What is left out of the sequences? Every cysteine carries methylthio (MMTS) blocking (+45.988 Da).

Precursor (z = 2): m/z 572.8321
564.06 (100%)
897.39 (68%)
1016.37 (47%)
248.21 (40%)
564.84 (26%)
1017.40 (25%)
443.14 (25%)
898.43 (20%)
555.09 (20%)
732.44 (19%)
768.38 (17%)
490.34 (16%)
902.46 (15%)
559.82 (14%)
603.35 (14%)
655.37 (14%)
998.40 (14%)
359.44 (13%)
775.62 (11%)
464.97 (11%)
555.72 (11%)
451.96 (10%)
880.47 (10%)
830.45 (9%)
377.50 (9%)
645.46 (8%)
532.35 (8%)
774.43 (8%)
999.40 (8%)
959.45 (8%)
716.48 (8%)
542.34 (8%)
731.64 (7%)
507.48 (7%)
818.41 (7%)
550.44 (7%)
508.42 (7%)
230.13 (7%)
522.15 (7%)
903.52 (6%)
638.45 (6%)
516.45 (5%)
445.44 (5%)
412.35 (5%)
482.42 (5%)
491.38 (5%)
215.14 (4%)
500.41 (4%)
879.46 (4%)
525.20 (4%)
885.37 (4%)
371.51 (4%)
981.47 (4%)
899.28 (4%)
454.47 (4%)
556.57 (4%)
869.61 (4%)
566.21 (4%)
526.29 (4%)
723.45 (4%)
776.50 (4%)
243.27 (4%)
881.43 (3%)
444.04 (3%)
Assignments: 248.21 [y2 +TK], 490.34 [y4 +IE], 603.35 [y5 +I], 716.48 [y6 +I], 830.45 [y7 +N], 959.45 [y8 +E], 1016.37 [y9 +G], 542.34 [b5], 655.37 [b6 +I], 768.38 [b7 +I], 897.39 [b8 +E], 998.40 [b9 +T], 230.13 [y2-H2O], 525.20 [b5-NH3], 638.45 [b6-NH3], 879.46 [b8-H2O], 880.47 [b8-NH3], 981.47 [b9-NH3], 564.06 [prec-H2O 2+], 491.38 [y4 M+1], 881.43 [b8-NH3 M+1], 898.43 [b8 M+1], 999.40 [b9 M+1], 1017.40 [y9 M+1]
ID: KGENIIIETK (prob. 99%)
Chemical formula: C50H89N13O17 | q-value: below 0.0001 | Protein match: Oligomycin sensitivity conferral protein (BEMITA_LOCUS4477, A0A9P0A8A5) | Observed mass: 1143.650 Da

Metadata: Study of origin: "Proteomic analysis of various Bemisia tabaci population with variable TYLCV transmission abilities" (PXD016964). This one is from Bemisia tabaci. The enzyme used for digestion was trypsin. Acquisition was done on LTQ Orbitrap Velos. Fragment tolerance: 0.5 m/z.